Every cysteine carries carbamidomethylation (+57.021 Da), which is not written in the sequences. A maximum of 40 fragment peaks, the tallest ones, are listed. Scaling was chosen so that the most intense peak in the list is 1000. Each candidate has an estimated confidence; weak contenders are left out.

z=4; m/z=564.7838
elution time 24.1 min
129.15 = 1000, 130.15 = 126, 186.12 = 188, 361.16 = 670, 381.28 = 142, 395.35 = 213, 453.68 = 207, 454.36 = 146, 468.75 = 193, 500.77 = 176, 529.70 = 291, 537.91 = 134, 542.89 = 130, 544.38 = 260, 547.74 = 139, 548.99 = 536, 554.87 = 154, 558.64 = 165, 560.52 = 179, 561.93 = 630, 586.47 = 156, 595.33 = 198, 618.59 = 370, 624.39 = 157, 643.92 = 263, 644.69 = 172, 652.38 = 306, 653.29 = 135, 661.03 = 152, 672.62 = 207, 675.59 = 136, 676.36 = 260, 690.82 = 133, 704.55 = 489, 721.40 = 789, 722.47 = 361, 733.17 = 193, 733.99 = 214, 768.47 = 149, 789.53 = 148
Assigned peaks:
624.39	y6
721.40	y7
361.16	y7²⁺
661.03	y13²⁺
554.87	y16³⁺
595.33	b5
652.38	b6
789.53	b7
395.35	b7²⁺
468.75	b8²⁺
561.93	b10²⁺
618.59	b11²⁺
704.55	b13²⁺
768.47	b14²⁺
186.12	y2-H2O
129.15	a1 or y1-H2O
560.52	prec-H2O⁴⁺
653.29	b6 M+1
722.47	y7 M+1
Interpretation: RPVIEGHM(+15.99)GELN(+0.98)GKPSTMTGK
Confidence: fairly confident, 90%
Modified residues: oxidation on M8 and deamidation on N12; Calculated mass: 2255.1038 Da; Matched intensity: 61%; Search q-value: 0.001; Order taken from the database: R1-E5, G9-E10, N12-G13, S16-K21

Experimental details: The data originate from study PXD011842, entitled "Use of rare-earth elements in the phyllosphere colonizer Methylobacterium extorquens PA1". The sample derives from Methylorubrum extorquens PA1. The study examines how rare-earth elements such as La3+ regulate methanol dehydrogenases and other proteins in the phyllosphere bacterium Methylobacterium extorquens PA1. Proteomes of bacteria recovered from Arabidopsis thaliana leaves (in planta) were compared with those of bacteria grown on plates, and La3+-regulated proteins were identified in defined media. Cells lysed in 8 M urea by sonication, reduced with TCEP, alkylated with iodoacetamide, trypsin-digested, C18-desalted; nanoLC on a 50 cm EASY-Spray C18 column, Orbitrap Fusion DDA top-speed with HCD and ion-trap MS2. Experimental condition: strain: PA1; material: bacterial cells; setting: in planta (Arabidopsis thaliana phyllosphere). Protease for the digest: trypsin. The peptide ions were fragmented by HCD; the mass spectrometer was Orbitrap Fusion. Low-resolution MS/MS; allow 0.5 m/z on fragment masses.